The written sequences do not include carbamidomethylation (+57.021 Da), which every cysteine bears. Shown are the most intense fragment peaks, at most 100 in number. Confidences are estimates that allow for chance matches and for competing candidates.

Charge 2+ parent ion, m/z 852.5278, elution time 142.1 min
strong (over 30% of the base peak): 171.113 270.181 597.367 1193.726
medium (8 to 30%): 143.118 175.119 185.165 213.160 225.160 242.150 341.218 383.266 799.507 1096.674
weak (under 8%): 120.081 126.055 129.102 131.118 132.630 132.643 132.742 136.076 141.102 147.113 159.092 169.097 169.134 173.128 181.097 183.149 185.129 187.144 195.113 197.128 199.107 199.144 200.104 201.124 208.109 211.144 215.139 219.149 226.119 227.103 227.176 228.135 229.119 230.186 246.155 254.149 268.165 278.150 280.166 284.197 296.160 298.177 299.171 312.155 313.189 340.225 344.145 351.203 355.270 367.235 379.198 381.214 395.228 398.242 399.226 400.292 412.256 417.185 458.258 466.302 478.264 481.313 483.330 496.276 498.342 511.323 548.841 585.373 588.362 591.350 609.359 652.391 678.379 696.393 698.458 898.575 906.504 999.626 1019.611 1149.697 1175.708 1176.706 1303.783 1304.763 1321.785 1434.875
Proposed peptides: {"AVVLQPPTVTISPLIR": "99%"}
Modified residues: none
Error: +3.8 ppm
Bond coverage: 12 of 15
Protein: ATP synthase F(0) complex subunit e, mitochondrial (CELE_R04F11.2, Q21732)
Location: 10-25
Organism: Caenorhabditis elegans
Specificity: one end was not made by the enzyme
Order not shown by the fragments: A1-V2, P13-I15
Fragment matches: 143.12 a2, 171.11 b2, 173.13 int(TV-CO), 175.12 y1, 181.10 int(PT-H2O), 183.15 int(PL-CO), 185.17 int(VL-CO), 187.14 int(TI-CO), 195.11 int(PP), 197.13 int(TI-H2O), 199.11 int(PT), 199.14 int(VV), 201.12 int(TV), 211.14 int(PL), 213.16 int(VL), 215.14 int(TI), 226.12 int(QP), 227.18 int(LI), 242.15 int(LQ), 270.18 b3, 278.15 int(PPT-H2O), 280.17 int(PTV-H2O), 296.16 int(PPT), 298.18 int(PTV), 341.22 int(VLQ), 355.27 a4, 383.27 b4, 395.23 int(PPTV), 399.23 int(PTVT), 481.31 y4-NH3, 483.33 a5, 496.28 int(PPTVT), 498.34 y4, 511.32 b5, 548.84 y10^2, 585.37 y5, 588.36 y11-H2O^2, 591.35 b6-NH3, 597.37 y11^2, 609.36 int(PPTVTI), 652.39 y12-H2O^2, 698.46 y6, 799.51 y7, 898.58 y8, 999.63 y9, 1096.67 y10, 1175.71 y11-H2O, 1176.71 y11-NH3, 1193.73 y11, 1304.76 y12-NH3, 1321.79 y12, 1434.88 y13

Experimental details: Organisms in this study: Caenorhabditis elegans and Homo sapiens. The digesting enzyme was trypsin. Mass spectrometer: Q Exactive HF. Fragmentation method: HCD.